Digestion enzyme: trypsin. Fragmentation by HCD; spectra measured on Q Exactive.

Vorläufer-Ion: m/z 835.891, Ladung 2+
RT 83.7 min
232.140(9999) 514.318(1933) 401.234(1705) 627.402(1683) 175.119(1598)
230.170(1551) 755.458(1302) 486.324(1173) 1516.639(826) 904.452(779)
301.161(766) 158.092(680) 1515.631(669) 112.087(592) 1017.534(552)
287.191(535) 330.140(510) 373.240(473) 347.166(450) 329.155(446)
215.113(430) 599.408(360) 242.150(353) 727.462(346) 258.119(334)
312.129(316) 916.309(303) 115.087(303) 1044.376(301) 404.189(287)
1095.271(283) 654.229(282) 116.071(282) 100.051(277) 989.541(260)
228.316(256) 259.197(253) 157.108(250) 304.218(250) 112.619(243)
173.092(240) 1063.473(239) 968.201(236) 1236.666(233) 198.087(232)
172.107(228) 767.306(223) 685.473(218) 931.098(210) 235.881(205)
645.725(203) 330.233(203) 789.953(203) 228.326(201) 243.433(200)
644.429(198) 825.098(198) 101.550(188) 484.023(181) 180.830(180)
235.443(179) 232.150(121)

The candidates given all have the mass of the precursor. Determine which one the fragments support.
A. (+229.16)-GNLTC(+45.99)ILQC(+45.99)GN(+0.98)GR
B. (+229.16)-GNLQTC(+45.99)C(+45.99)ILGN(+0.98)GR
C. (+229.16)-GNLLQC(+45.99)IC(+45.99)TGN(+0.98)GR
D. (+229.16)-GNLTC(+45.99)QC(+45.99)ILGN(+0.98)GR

C fits best. Totals of matched b and y ions: 7 for A, 7 for B, 15 for C and 7 for D.

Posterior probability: 0.99
Ion assignments:
| m/z | ion |
|---|---|
| 232.14 | y2 |
| 514.32 | b3 |
| 401.23 | b2 |
| 627.40 | b4 |
| 175.12 | y1 |
| 230.17 | intact tag |
| 755.46 | b5 |
| 486.32 | a3 |
| 904.45 | b6 |
| 158.09 | y1-17 |
| 112.09 | R-17 immonium |
| 1017.53 | b7 |
| 287.19 | b1 |
| 330.14 | y3-17 |
| 373.24 | a2 |
| 347.17 | y3 |
| 329.16 | y3-18 |
| 215.11 | y2-17 |
| 599.41 | a4 |
| 242.15 | LQ internal |
| 727.46 | a5 |
| 916.31 | y8 |
| 1044.38 | y9 |
| 404.19 | y4 |
| 654.23 | y6 |
| 989.54 | a7 |
| 259.20 | a1 |
| 157.11 | y1-18 |
| 767.31 | y7 |